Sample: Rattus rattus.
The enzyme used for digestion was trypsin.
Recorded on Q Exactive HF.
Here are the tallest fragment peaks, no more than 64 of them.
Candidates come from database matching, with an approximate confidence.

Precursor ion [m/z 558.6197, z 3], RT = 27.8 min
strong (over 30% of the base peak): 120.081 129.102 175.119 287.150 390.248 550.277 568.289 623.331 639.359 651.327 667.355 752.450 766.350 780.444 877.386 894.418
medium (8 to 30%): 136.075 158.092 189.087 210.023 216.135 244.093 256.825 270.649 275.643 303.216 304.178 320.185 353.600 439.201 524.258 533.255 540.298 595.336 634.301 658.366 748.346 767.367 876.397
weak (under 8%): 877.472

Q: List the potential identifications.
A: FRYTVLQDTC[+57.0215]SKR, near certain, 99%

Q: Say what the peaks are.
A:
mz,ion
120.081,Imm-F
136.075,Imm-Y
158.092,y(1)-NH3
175.119,y(1)
216.135,internal SK
244.093,internal QD
275.643,y(4)^2+
287.150,b(2)-NH3
303.216,y(2)
304.178,b(2)
390.248,y(3)
439.201,y(7)-NH3^2+
533.255,y(4)-NH3
540.298,a(4)
550.277,y(4)
568.289,b(4)
634.301,y(5)-NH3
639.359,a(5)
651.327,y(5)
667.355,b(5)
748.346,y(6)-H2O
752.450,a(6)
766.350,y(6)
780.444,b(6)
876.397,y(7)-H2O
877.386,y(7)-NH3
894.418,y(7)

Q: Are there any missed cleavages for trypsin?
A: Yes, 2: after R2 and K12.

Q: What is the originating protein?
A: Collagen type V alpha 2 chain (Col5a2, A0ABK0LY08, Rattus norvegicus), residues 1443 to 1455 (other genes whose proteins hold it: 1).

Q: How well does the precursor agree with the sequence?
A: The error is +1.0 ppm relative to the theoretical m/z of 558.6191.